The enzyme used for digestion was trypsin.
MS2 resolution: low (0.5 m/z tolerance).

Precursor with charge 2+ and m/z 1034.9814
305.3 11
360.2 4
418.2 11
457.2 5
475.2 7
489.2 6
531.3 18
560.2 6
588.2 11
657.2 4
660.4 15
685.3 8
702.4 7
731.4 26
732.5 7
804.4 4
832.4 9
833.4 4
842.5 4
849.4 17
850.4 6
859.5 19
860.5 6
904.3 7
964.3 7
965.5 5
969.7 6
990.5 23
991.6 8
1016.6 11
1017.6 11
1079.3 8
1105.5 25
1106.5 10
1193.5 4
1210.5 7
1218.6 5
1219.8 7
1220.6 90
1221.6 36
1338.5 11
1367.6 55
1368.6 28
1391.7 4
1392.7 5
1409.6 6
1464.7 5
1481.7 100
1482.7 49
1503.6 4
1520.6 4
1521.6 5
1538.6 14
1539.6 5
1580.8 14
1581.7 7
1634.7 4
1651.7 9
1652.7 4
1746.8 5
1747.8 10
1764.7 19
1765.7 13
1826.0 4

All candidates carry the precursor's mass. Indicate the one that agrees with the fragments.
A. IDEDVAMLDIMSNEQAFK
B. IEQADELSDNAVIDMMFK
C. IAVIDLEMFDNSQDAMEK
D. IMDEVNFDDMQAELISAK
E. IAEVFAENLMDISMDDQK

Select D (IMDEVNFDDMQAELISAK). Looking at matched b and y ions, we get 0 for A, 0 for B, 0 for C, 25 for D and 1 for E.

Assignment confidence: very high, 99%
Explained peaks: 1481.7 (y13); 1220.6 (y11); 1367.6 (y12); 1482.7 (y13 iso1); 1221.6 (y11 iso1); 1368.6 (y12 iso1); 731.4 (y7); 1105.5 (y10); 990.5 (y9); 1764.7 (b15); 859.5 (y8); 531.3 (y5); 849.4 (b7); 660.4 (y6); 1538.6 (b13); 1580.8 (y14); 1765.7 (b15 iso1); 305.3 (y3); 588.2 (b5); 418.2 (y4); 1338.5 (b11); 1106.5 (y10 iso1); 1747.8 (b15-NH3); 1651.7 (b14); 832.4 (b7-NH3); 1079.3 (b9); 685.3 (b6-NH3); 991.6 (y9 iso1); 1581.7 (y14 iso1); 964.3 (b8); 732.5 (y7 iso1); 1210.5 (b10); 702.4 (b6); 560.2 (a5); 860.5 (y8 iso1); 1409.6 (b12); 850.4 (b7 iso1); 489.2 (b4); 1392.7 (b12-NH3); 1539.6 (b13 iso1); 1464.7 (y13-NH3); 1746.8 (b15-H2O); 965.5 (b8 iso1); 1521.6 (b13-NH3); 1193.5 (b10-NH3); 1520.6 (b13-H2O); 360.2 (b3); 842.5 (y8-NH3); 1652.7 (b14 iso1); 833.4 (b7-NH3 iso1); 1634.7 (b14-NH3)